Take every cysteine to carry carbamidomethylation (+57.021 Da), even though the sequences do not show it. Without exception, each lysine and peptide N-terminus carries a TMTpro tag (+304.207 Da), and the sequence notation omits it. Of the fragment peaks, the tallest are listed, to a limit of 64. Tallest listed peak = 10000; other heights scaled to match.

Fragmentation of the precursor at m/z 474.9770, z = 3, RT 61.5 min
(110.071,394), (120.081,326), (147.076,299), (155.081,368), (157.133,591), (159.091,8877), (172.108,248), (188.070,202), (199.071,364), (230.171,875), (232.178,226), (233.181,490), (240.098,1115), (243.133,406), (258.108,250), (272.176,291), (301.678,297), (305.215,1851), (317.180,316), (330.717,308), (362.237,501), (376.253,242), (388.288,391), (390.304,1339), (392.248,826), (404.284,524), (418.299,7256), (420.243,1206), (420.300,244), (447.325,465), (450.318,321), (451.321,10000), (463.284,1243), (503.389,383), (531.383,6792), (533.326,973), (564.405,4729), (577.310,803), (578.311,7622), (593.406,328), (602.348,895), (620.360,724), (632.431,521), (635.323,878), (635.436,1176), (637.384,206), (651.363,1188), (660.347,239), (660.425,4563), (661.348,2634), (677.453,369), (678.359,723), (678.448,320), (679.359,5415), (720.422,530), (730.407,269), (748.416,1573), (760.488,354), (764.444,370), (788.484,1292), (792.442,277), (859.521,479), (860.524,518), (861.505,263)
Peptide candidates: {"LLEQALK": "firm, 98%"}
Monoisotopic mass: 1421.9103 Da
Share of listed intensity explained: 48%
Neutral mass: 1421.909 Da
Fragment annotation: [(451.321, "y1"), (564.405, "y2"), (635.436, "y3"), (418.299, "b1"), (531.383, "b2"), (660.425, "b3"), (788.484, "b4"), (859.521, "b5"), (390.304, "a1"), (503.389, "a2"), (632.431, "a3"), (760.488, "a4"), (240.098, "EQ-18 internal"), (243.133, "LE internal"), (258.108, "EQ internal"), (305.215, "intact tag"), (860.524, "b5 isotope")]

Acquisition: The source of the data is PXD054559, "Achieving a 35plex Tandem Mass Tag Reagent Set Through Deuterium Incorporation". The sample was sourced from Homo sapiens. Recorded for this sample: material: cells. Digestion of the proteins employed trypsin. The spectra were recorded with HCD fragmentation.